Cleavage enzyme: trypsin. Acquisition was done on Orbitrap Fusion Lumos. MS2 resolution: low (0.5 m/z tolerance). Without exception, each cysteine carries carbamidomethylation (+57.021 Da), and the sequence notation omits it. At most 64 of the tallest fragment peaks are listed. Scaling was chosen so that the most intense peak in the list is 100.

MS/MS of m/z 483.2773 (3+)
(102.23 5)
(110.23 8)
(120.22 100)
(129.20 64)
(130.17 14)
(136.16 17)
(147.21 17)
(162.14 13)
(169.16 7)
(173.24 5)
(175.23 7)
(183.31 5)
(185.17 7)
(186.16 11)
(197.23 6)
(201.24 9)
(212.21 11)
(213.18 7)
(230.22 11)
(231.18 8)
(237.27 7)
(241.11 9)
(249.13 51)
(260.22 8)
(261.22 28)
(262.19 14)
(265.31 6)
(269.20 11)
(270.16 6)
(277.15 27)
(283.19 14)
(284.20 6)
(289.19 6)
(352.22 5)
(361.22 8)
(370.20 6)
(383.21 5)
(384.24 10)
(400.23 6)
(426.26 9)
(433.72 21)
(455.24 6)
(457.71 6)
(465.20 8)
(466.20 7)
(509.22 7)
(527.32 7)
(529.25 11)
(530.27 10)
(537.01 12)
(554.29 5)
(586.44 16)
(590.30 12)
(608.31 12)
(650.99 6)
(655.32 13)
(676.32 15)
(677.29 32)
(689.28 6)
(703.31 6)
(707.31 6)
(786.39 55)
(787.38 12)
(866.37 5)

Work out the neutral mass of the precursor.
1446.810 Da; that is (m/z − 1.00728) times 3.

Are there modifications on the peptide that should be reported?
No reportable modification.

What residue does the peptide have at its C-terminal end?
Residue: lysine (K).

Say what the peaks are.
y1 +K at 147.21 | y2 +L at 260.22 | y3 +T at 361.22 | y5 +TQ at 590.30 | y6 +V at 689.28 | y7 +P at 786.39 | y8++ +K at 457.71 | y10++ +GT at 537.01 | y12++ +EV at 650.99 | b2 +FE at 277.15 | y1-H2O at 129.20 | a2 at 249.13 | imm. F at 120.22 | y7 iso1 at 787.38

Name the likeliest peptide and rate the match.
FEVGTKPVTQTLK, very strong, 99%

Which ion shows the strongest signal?
The annotation at m/z 120.22 is imm. F, which stands for the immonium ion of phenylalanine.

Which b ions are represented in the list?
b2.

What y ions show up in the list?
y1, y2, y3, y5, y6, y7, y8, y10 and y12.

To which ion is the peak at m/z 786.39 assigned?
m/z: 786.39 | Ion: y7 | Description: the last 7 residues (PVTQTLK), charge 1+